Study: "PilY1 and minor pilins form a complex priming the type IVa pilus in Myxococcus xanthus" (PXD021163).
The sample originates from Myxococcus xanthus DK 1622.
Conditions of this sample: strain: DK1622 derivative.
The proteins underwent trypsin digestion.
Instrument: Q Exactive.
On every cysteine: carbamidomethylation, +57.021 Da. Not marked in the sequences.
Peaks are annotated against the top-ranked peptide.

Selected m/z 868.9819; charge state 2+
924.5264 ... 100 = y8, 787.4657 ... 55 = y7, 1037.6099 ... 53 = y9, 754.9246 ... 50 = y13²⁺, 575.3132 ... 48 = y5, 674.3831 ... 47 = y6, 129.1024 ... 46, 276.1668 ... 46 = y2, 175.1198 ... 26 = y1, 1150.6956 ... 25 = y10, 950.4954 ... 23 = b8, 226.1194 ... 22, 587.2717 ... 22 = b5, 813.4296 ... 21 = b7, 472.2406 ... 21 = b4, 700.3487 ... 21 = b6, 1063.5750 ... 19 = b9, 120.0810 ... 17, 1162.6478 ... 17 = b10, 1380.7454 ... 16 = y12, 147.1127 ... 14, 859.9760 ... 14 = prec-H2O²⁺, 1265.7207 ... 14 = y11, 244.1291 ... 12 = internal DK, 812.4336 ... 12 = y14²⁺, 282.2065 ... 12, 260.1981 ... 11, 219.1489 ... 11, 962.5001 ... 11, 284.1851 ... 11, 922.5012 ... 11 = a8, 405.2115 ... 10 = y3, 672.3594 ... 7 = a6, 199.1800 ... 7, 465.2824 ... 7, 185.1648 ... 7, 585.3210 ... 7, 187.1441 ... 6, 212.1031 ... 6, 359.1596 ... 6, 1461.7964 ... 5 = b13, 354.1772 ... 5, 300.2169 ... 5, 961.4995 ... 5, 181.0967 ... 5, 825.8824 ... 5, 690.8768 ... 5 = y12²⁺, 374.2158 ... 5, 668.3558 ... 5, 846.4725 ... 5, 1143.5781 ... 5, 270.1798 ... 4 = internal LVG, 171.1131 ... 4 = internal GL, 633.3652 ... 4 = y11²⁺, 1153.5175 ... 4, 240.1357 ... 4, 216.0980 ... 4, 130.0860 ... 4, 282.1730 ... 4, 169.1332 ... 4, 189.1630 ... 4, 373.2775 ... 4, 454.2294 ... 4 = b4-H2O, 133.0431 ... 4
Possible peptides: {"LDKDDLLHLVGLETR": "near certain"}
Elemental formula: C76H129N21O25
Calculated monoisotopic mass: 1735.9468 Da
Error: +1.4 ppm
Intensity explained: 72%
Bond coverage: 13 of 14
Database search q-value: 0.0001
Protein match: YtxH domain-containing protein (MXAN_2720, Q1D8T6)
Protein positions: 10-24
Species: Myxococcus xanthus
Measured neutral mass: 1735.949 Da